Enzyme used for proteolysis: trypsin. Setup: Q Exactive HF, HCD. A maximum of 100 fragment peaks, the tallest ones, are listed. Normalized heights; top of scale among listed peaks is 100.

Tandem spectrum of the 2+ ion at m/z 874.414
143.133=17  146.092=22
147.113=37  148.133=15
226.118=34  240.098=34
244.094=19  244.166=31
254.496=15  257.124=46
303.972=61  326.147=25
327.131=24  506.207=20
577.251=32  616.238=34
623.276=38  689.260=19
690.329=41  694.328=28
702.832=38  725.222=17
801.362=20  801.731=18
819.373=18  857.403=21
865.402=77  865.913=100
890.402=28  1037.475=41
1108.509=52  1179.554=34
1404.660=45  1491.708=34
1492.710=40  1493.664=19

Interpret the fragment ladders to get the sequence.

At charge 2+, a precursor m/z of 874.414 gives a neutral mass of 1746.813 Da.

Series: y; read from: C-terminus; start: water plus a proton (19.018):
y1 147.113: +128.095 = K
y 506.207: +359.094 = an unresolved gap
y 577.251: +71.044 = A
y 690.329: +113.078 = L/I
y 819.373: +129.044 = E
y 890.402: +71.029 = A
y 1037.475: +147.073 = F
y 1108.509: +71.034 = A
y 1179.554: +71.045 = A
y 1404.660: +225.106 = perhaps P + Q (order unknown)
y 1491.708: +87.048 = S
Mass difference, last y ion to MH+: 256.11 = perhaps Q + Q

Sequence with mass gaps: (256.11 Da)S(225.106 Da)AAFAELA(359.094 Da)K. I and L are not distinguished.

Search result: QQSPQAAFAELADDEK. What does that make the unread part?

QQ weighs 256.117, for the gap of 256.11.
PQ weighs 225.111, for the gap of 225.106.
DDE weighs 359.096, for the gap of 359.094.
Whole peptide: calculated 1746.806 Da, measured 1746.813.

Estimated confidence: 99%
Explained peaks:
- y1, 147.113
- y4, 506.207
- y5, 577.251
- y6, 690.329
- y7, 819.373
- y8, 890.402
- y9, 1037.475
- y10, 1108.509
- y11, 1179.554
- y13, 1404.660
- y13 2+, 702.832
- y14, 1491.708
- b2, 257.124
- y7-H2O, 801.362
- b2-NH3, 240.098
- b3-H2O, 326.147
- b3-NH3, 327.131
- b6-NH3, 623.276
- precursor-H2O 2+, 865.402
- int PQ, 226.118
- y14 M+1, 1492.710